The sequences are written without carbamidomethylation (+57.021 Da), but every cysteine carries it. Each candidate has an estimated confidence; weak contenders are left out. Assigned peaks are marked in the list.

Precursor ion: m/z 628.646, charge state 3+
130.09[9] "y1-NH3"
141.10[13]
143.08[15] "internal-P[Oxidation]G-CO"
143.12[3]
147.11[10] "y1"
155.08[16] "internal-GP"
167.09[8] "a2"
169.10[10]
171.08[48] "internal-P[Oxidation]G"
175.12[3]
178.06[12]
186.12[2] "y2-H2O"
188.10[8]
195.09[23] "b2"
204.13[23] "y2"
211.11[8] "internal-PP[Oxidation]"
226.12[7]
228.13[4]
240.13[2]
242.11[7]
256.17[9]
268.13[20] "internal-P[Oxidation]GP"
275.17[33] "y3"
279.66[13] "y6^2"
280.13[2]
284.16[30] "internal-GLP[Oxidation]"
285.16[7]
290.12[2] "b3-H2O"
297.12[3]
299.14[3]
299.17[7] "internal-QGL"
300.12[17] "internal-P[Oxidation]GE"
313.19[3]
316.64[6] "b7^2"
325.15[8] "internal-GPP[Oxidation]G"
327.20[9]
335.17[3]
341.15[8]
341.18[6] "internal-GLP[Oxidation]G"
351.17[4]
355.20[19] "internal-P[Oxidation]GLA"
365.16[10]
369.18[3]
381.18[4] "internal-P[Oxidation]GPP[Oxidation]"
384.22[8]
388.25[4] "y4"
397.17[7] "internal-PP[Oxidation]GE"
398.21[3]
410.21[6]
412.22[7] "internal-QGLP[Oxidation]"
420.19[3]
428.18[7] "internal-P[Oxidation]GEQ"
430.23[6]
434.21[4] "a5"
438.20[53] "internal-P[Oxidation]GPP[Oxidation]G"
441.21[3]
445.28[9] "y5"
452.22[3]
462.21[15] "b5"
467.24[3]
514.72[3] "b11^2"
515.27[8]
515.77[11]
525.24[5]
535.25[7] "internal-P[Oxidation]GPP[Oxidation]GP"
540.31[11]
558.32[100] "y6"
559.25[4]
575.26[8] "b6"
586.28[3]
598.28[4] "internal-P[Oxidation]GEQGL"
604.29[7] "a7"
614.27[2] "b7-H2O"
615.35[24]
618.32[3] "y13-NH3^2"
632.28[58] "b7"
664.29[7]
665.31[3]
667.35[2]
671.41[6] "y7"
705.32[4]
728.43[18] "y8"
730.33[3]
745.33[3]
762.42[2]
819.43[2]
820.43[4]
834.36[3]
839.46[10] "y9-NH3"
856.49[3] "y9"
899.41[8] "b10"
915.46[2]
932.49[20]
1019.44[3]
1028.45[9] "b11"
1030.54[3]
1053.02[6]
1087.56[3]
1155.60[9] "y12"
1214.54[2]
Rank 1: GHP[Oxidation]GPP[Oxidation]GPP[Oxidation]GEQGLP[Oxidation]GLAGK (confidence 0.70)

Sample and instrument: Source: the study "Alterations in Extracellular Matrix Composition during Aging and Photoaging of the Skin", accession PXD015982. Biological source: Homo sapiens. Cryo-milled skin was extracted step-wise into a cellular fraction (NaCl/CHAPS), a soluble ECM fraction (chaotrope) and an insoluble ECM fraction (CNBr digest). Each fraction was digested by FASP with trypsin and analysed by nanoLC C18 120-min gradient on an LTQ Orbitrap Velos with top-20 CID. Recorded for this sample: material: skin, hip; extract: insoluble ECM fraction (CNBr digest). The proteins were cleaved with trypsin. These are HCD spectra acquired on LTQ Orbitrap Velos.